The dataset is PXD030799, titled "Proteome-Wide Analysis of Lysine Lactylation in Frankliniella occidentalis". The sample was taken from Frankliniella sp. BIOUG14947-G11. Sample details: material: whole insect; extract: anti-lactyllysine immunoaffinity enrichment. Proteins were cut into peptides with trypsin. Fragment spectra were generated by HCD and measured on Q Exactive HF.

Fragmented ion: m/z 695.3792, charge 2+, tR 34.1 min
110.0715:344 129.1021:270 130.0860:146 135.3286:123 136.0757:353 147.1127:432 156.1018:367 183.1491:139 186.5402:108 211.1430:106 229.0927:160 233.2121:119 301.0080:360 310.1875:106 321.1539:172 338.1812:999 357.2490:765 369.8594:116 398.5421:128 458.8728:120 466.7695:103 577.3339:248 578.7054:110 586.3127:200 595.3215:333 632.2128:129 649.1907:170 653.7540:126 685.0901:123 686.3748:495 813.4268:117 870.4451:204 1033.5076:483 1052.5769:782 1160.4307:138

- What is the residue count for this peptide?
  It has 11 residues.

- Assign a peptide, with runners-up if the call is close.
  K(lac)HSQFIGYPIK 90%

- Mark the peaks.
  - 338.1812: b2+
- 1052.5769: y9+
- 357.2490: y3+
- 686.3748: parent-H2O++
- 1033.5076: b8+
- 147.1127: y1+
- 136.0757: imm(Y)
- 110.0715: imm(H)
- 595.3215: y10++
- 129.1021: y1-H2O+
- 577.3339: y5+
- 870.4451: b7+
- 586.3127: y10-H2O++
- 321.1539: b2-NH3+
- 130.0860: y1-NH3+
- 183.1491: int. PI-CO
- 813.4268: b6+
- 310.1875: a2+
- 211.1430: int. PI